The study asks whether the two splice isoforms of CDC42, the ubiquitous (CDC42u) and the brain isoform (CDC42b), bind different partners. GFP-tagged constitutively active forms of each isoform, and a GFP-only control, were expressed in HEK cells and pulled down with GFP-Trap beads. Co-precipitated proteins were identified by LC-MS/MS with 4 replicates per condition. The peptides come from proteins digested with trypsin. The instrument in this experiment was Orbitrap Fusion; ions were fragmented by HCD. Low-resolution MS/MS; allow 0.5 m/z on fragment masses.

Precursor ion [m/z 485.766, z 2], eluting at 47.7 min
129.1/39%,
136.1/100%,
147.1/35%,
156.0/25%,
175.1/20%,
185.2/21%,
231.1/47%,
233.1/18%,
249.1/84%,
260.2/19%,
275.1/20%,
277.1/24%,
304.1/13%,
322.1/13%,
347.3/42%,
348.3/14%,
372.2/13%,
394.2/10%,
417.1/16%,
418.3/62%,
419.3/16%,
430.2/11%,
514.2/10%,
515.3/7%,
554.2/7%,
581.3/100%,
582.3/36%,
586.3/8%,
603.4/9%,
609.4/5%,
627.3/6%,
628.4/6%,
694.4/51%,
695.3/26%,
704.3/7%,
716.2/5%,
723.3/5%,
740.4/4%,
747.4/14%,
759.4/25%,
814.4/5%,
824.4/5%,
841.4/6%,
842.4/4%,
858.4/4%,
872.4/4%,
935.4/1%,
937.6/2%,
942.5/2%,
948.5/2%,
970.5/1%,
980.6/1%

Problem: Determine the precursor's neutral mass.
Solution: The calculation (m/z − 1.00728) × 2 returns 969.517 Da.

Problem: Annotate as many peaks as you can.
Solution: y1-H2O = 129.1, imm. Y = 136.1, y1 = 147.1, a2 = 249.1, y2 = 260.2, b2 = 277.1, y3 = 347.3, b3-H2O = 372.2, y4 = 418.3, y4 iso1 = 419.3, y5 = 581.3, y5 iso1 = 582.3, y6 = 694.4, y6 iso1 = 695.3, b7 = 824.4, y7 = 841.4, y7 iso1 = 842.4

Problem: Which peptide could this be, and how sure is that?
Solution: EFIYASLK
Match confidence: almost certain
Other contenders: none

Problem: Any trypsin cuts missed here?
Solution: There are none.

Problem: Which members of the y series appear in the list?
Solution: y1, y2, y3, y4, y5, y6 and y7.

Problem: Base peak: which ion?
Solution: m/z 136.1 is identified as imm. Y, representing the immonium ion of tyrosine.